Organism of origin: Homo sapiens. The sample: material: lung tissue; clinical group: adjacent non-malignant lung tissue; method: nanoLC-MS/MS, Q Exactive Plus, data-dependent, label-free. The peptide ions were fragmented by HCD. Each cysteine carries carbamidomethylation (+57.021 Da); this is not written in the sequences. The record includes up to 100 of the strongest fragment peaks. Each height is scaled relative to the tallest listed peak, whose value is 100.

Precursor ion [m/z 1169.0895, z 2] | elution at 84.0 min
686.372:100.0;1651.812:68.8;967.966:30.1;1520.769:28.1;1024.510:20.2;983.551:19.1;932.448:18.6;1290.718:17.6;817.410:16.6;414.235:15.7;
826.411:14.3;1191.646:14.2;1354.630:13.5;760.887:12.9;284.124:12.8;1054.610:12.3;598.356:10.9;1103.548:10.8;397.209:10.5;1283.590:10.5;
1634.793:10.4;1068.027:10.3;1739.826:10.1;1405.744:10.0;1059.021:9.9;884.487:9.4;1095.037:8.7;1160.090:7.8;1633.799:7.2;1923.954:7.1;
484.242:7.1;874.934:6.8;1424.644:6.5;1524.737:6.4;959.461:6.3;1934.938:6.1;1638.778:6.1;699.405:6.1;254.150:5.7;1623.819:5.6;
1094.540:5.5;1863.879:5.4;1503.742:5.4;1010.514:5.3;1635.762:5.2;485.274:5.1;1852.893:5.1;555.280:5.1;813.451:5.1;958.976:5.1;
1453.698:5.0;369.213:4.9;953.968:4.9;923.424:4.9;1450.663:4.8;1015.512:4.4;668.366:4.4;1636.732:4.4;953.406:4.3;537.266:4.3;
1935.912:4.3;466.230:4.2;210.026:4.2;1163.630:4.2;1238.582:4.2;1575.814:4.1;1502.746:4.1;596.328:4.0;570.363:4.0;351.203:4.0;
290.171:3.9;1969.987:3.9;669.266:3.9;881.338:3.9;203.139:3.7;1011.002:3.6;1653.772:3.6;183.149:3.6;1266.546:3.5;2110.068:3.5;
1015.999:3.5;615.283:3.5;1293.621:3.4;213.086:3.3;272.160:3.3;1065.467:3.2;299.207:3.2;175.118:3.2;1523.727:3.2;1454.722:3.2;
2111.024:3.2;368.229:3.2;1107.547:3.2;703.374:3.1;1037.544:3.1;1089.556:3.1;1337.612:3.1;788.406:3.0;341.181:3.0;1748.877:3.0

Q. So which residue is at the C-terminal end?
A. It is leucine or isoleucine (L/I).

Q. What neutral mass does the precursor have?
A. In daltons, 2336.164, from (m/z − 1.00728) × 2.

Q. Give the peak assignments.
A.
203.139	y2
213.086	int(PN[+0.9840])
272.160	y3-H2O
284.124	int(PN[+0.9840]A)
290.171	y3
299.207	b3
397.209	b4-NH3
414.235	b4
484.242	int(PN[+0.9840]ALS)
485.274	b5
555.280	int(PN[+0.9840]ALSA)
570.363	a6
596.328	b12++
598.356	b6
668.366	y7-H2O
686.372	y7
699.405	b7
703.374	b14++
760.887	b15++
813.451	b8
817.410	y8
826.411	b16++
874.934	b17++
884.487	b9
953.968	y19-NH3++
959.461	b19-NH3++
967.966	b19++
983.551	b10
1015.512	b20-H2O++
1015.999	b20-NH3++
1024.510	b20++
1059.021	b21-H2O++
1068.027	b21++
1094.540	b22-H2O++
1095.037	b22-NH3++
1103.548	b22++
1160.090	precursor-H2O++
1191.646	b12
1283.590	y12
1290.718	b13
1337.612	y13-NH3
1354.630	y13
1405.744	b14
1453.698	y14
1502.746	b15-H2O
1503.742	b15-NH3
1520.769	b15
1524.737	y15
1623.819	a16
1633.799	b16-H2O
1634.793	b16-NH3
1638.778	y16
1651.812	b16
1739.826	y17
1748.877	b17
1863.879	b18
1923.954	y19
1934.938	b19

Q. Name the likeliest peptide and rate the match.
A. KVADALTNAVAHVDDMPN[+0.9840]ALSAL
Confidence in the match: 0.99

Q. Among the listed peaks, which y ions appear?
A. y2, y3, y7, y8, y12, y13, y14, y15, y16, y17 and y19.